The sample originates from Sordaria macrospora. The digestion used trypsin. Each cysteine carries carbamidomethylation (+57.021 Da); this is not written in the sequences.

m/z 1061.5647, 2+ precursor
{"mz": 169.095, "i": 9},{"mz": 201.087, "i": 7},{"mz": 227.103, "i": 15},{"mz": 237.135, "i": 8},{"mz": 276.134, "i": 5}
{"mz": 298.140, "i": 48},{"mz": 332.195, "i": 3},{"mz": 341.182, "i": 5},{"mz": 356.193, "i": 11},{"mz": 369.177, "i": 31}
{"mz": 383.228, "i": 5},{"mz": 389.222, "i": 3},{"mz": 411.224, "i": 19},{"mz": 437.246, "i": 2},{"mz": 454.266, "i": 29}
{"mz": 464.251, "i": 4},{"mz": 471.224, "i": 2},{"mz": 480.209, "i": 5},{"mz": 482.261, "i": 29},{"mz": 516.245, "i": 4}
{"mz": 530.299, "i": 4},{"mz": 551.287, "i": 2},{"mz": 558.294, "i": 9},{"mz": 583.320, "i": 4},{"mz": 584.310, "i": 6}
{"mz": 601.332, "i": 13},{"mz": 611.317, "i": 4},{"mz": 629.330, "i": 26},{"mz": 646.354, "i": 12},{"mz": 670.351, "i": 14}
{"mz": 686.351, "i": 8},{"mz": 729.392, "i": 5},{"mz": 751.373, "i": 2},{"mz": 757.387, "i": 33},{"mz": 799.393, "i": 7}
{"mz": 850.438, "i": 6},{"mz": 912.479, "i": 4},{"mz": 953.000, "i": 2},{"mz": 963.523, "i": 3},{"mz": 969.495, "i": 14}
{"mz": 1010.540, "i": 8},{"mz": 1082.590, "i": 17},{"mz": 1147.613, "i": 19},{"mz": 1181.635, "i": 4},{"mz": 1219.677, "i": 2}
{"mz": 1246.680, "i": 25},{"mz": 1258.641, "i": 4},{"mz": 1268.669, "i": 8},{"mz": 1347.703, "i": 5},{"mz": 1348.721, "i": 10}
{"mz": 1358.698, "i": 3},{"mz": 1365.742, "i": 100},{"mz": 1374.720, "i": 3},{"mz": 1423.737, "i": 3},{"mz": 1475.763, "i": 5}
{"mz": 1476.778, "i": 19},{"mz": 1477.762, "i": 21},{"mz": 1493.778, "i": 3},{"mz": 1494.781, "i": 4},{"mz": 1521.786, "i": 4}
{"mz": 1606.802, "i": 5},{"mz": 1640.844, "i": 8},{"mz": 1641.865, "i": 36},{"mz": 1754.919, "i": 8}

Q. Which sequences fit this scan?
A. APEALFQPSVLGLESGGIHVT
Chance of being right: 99%

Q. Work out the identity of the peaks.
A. y14 at 1365.74 | b3 at 298.14 | b7 at 757.39 | b4 at 369.18 | a5 at 454.27 | b5 at 482.26 | b6 at 629.33 | int PEAL at 411.22 | y15-NH3 at 1476.78 | y11 at 1082.59 | int PE at 227.10 | y7 at 670.35 | y10 at 969.50 | a6 at 601.33 | y3 at 356.19 | int PEALF at 558.29 | b2 at 169.10 | y13 at 1268.67 | int PEALFQ at 686.35 | y16 at 1640.84 | int HV at 237.14 | int EA at 201.09 | y8 at 799.39 | int FQ at 276.13 | a7 at 729.39 | a4 at 341.18 | b6-H2O at 611.32 | b15-H2O at 1521.79 | y6 at 583.32 | b5-H2O at 464.25 | y15 isotope at 1494.78 | y9 at 912.48 | y15 at 1493.78 | int ALF at 332.20

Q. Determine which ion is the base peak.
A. For m/z 1365.742, the assignment is y14: the last 14 residues (PSVLGLESGGIHVT), charge 1+.

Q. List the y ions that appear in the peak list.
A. y3, y6, y7, y8, y9, y10, y11, y13, y14, y15 and y16.

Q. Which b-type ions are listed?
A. b2, b3, b4, b5, b6 and b7.